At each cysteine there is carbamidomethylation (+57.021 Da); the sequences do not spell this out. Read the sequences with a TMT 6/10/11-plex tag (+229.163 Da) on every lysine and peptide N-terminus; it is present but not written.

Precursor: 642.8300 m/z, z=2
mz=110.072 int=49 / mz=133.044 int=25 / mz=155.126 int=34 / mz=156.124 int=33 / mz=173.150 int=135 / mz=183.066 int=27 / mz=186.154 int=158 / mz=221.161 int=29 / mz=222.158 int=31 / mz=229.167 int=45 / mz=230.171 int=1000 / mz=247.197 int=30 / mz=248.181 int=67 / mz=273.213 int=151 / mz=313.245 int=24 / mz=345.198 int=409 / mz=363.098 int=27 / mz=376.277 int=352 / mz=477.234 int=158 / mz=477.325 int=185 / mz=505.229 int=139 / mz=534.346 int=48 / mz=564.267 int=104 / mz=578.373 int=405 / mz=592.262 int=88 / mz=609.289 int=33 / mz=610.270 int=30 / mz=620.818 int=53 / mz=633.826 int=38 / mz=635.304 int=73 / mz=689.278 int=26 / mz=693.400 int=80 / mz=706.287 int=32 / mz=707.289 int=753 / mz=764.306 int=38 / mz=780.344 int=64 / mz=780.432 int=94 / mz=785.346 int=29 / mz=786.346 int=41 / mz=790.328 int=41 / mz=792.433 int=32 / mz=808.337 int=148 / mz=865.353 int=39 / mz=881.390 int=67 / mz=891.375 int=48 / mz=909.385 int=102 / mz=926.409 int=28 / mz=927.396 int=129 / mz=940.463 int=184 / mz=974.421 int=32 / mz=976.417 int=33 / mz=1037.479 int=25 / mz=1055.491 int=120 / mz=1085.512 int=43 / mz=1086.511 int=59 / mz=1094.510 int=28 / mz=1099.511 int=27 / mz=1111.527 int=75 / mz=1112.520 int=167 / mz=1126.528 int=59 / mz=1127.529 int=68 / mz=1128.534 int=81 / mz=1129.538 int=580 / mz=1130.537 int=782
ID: N(deam)CSDTTK (prob. 99%)
Calculated mass: 1283.6433 Da
Precursor mass error: +1.7 ppm
Share of listed intensity explained: 56%
Source protein: Interferon alpha/beta receptor 2 (Ifnar2, O35664)
Protein positions: 84-90
Protein's organism: Mus musculus
Precursor neutral mass: 1283.645 Da
Residues whose order the peaks leave open: none
Explained peaks:
whole tag 230.17
b(4)+ 707.29
b(1)+ 345.20
y(3)+ 578.37
y(1)+ 376.28
y(2)+ 477.33
y(6)+ 940.46
a(2)+ 477.23
b(5)+ 808.34
b(2)+ 505.23
a(3)+ 564.27
b(6)+ 909.39
y(5)+ 780.43
b(3)+ 592.26
y(4)+ 693.40
a(6)+ 881.39
a(5)+ 780.34
b(6)-H2O+ 891.38
b(5)-H2O+ 790.33
precursor-H2O++ 633.83
int. CSD 363.10
b(4)-H2O+ 689.28
C(cam) immonium 133.04

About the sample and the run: Species: Mus musculus. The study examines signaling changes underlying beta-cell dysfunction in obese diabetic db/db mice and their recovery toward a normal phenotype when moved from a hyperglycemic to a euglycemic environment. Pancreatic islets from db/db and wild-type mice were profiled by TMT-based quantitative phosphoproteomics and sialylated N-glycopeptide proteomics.